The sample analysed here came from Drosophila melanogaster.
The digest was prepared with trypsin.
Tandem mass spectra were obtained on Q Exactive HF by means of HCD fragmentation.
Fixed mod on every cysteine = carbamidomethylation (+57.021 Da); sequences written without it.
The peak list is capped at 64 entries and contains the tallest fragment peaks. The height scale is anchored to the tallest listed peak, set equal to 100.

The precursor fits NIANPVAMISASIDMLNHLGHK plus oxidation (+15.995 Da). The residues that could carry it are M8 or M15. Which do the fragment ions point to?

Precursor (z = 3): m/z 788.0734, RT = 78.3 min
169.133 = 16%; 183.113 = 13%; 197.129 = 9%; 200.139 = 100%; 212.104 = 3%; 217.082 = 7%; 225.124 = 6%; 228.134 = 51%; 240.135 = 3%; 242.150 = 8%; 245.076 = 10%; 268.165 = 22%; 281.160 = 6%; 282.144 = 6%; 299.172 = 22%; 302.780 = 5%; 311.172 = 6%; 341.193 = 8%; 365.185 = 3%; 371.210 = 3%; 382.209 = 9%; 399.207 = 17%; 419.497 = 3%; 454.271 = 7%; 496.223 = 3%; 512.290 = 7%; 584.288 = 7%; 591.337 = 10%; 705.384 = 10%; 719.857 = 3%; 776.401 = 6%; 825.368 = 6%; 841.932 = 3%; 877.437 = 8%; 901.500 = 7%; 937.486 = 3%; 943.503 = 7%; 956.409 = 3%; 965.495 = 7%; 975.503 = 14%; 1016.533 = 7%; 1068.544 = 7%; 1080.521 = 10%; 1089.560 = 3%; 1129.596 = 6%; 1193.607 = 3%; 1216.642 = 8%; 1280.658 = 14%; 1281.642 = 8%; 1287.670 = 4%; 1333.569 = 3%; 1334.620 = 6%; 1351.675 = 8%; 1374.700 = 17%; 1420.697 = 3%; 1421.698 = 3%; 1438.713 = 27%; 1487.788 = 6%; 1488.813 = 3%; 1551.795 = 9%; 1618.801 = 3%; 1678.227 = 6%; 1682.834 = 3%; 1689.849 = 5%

y9 at 1080.521, y13 at 1438.713 and y14 at 1551.795 can be matched with the modification on M15, but not with it on M8. The site is M15: NIANPVAMISASIDM(+15.99)LNHLGHK.

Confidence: secure, 99%
Annotated peaks: {"int(PV-CO)": 169.13, "int(PV)": 197.13, "a2": 200.14, "int(NP)": 212.10, "b2": 228.13, "int(PVA)": 268.17, "b3-H2O": 281.16, "b3-NH3": 282.14, "b3": 299.17, "int(NPV)": 311.17, "y3": 341.19, "int(ANPV)": 382.21, "int(PVAM)": 399.21, "y4": 454.27, "int(PVAMI)": 512.29, "y5": 591.34, "y6": 705.38, "y13^2+": 719.86, "y14^2+": 776.40, "y15^2+": 841.93, "y16^2+": 877.44, "y8-CH4SO": 901.50, "y18-CH4SO^2+": 943.50, "y8": 965.50, "y18^2+": 975.50, "y9-CH4SO": 1016.53, "y9": 1080.52, "y10": 1193.61, "y11-CH4SO": 1216.64, "y11": 1280.66, "y12": 1351.68, "y13-H2O": 1420.70, "y13-NH3": 1421.70, "y13": 1438.71, "y14-CH4SO": 1487.79, "y14": 1551.80, "y15": 1682.83}